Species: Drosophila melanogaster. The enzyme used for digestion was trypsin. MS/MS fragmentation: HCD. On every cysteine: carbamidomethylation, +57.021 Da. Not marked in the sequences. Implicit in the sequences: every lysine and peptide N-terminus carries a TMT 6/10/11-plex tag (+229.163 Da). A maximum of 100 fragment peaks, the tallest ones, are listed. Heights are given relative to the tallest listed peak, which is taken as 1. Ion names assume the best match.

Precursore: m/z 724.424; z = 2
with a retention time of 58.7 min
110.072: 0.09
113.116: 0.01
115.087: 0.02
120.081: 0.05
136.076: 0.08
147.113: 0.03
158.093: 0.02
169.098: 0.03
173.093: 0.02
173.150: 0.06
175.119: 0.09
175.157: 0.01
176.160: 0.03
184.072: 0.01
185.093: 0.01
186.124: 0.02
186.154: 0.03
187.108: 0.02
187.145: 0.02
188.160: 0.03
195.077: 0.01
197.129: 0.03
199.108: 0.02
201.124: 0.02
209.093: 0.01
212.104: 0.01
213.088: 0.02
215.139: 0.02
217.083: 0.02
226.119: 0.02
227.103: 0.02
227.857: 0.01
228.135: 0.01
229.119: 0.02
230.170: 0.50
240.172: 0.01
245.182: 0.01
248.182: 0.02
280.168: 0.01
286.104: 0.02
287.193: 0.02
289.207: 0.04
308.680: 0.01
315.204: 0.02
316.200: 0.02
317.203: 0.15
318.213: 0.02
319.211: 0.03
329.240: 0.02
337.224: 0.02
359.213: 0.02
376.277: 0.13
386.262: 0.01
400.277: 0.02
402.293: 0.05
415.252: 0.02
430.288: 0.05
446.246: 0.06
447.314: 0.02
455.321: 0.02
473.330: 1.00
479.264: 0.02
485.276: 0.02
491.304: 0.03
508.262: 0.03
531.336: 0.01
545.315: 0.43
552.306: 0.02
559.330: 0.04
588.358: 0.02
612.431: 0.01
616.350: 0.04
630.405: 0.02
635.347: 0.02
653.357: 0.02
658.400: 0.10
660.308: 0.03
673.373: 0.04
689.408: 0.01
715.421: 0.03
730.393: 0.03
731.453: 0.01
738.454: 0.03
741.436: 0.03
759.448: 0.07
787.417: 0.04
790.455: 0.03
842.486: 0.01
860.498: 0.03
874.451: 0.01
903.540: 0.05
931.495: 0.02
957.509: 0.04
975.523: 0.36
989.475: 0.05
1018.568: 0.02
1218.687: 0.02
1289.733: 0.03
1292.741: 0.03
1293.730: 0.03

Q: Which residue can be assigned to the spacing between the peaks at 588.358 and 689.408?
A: The spacing comes out at 101.050. That corresponds to threonine (T), residue mass 101.048.

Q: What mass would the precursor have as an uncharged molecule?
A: Neutral mass = 2 × (m/z − 1.00728) = 1446.833 Da.

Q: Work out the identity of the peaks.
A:
- 376.277: y1+ +K
- 473.330: y2+ +P
- 588.358: y3+ +D
- 689.408: y4+ +T
- 790.455: y5+ +T
- 903.540: y6+ +I
- 1018.568: y7+ +D
- 317.203: b1+ +S
- 430.288: b2+ +I
- 545.315: b3+ +D
- 658.400: b4+ +I
- 759.448: b5+ +T
- 860.498: b6+ +T
- 975.523: b7+ +D
- 455.321: y2-H2O+
- 741.436: b5-H2O+
- 842.486: b6-H2O+
- 957.509: b7-H2O+
- 289.207: a1+
- 402.293: a2+
- 630.405: a4+
- 731.453: a5+
- 715.421: prec-H2O++
- 185.093: internal DP-CO
- 187.145: internal IT-CO
- 197.129: internal IT-H2O
- 201.124: internal ID-CO
- 213.088: internal DP
- 215.139: internal IT
- 217.083: internal TD
- 229.119: internal ID
- 230.170: tag ion

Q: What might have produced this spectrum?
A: {"SIDITTDPK": "99%"}

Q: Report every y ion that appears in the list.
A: y1, y2, y3, y4, y5, y6 and y7.

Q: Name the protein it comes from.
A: A-kinase anchor protein 200 (Akap200, Q9VLL3), residues 9 to 17.

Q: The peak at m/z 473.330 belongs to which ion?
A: The m/z 473.330 peak is y2+, meaning the last 2 residues (PK), charge 1+.

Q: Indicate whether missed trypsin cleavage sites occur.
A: Zero.